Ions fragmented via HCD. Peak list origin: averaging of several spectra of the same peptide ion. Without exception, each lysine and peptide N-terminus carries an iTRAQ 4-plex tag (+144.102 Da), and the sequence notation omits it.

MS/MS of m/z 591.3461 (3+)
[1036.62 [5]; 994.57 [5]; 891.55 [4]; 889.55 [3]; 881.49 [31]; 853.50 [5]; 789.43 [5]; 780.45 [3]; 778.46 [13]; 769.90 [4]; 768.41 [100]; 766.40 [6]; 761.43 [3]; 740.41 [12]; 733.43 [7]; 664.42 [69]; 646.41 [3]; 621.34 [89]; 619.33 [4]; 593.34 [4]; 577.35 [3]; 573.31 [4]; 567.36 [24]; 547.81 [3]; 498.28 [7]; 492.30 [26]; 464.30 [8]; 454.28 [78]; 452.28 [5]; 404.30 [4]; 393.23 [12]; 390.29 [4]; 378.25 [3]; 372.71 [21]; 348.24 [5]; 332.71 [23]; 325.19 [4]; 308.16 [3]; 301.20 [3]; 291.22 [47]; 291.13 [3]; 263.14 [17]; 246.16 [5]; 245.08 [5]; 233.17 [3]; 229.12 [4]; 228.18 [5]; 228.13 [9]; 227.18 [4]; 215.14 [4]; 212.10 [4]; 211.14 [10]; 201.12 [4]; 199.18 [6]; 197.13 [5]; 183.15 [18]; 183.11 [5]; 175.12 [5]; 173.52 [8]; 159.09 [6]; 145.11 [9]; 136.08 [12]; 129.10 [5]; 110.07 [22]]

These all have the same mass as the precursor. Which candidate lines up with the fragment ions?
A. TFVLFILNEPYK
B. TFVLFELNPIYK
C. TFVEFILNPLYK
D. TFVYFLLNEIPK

The answer is C. b and y ions matched in the spectrum: 5 for A, 12 for B, 14 for C and 5 for D.

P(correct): 99%
Matched peaks: imm. Y 136.08, tag ion 145.11, int(PL-CO) 183.15, int(IL-CO) 199.18, int(VE-CO) 201.12, int(PL) 211.14, int(NP) 212.10, int(IL) 227.18, int(LN) 228.13, int(VE) 229.12, b1 246.16, y1 291.22, int(LNP) 325.19, y4++ 332.71, b2 393.23, y2 454.28, a3 464.30, b3 492.30, y3 567.36, a4 593.34, b4 621.34, y4-H2O 646.41, y4 664.42, a5 740.41, y5-NH3 761.43, b5 768.41, y5 778.46, a6 853.50, b6 881.49, y6 891.55, b7 994.57